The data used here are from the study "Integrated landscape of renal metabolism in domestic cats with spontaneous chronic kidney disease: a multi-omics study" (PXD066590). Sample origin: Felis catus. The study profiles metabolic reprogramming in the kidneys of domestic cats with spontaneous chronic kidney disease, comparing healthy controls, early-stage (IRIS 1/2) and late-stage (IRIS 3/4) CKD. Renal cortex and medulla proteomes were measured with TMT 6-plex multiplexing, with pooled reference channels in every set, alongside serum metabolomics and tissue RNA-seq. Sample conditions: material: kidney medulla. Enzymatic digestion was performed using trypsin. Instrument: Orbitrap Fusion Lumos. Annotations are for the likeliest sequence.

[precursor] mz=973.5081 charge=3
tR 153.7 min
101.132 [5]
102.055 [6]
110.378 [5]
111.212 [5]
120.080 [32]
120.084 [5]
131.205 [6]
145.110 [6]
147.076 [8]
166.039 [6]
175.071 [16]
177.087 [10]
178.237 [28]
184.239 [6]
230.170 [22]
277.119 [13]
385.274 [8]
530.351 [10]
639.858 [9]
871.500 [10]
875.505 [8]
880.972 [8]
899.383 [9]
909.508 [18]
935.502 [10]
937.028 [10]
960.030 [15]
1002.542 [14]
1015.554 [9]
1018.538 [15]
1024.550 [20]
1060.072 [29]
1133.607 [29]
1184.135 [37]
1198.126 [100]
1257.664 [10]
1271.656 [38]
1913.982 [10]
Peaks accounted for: 177.09 [y2 +SA], 1018.54 [b7], 909.51 [b12²⁺], 1024.55 [b14²⁺ +ET], 1060.07 [b15²⁺ +A], 1133.61 [b16²⁺ +F], 1198.13 [b17²⁺ +E], 1271.66 [b18²⁺ +F], 1015.55 [b14-H2O²⁺], 147.08 [int SS-CO], 175.07 [int SS], 277.12 [int FE], 530.35 [int TAK(tmt)], 102.06 [imm E], 120.08 [imm F], 230.17 [whole tag]
Best hit: MDLTAK(tmt)ELAEEK(tmt)ETAFEFLSSA
Posterior probability: 90%
Modified residues: a TMT 6/10/11-plex tag on K6 and a TMT 6/10/11-plex tag on K12
Error: -0.4 ppm
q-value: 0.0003
Source protein: Malate dehydrogenase, cytoplasmic (MDH1, Q7YRU4)
Precursor neutral mass: 2917.502 Da
Order not shown by the fragments: M1-E7, L8-K12, E13-T14, L19-S20, S21-A22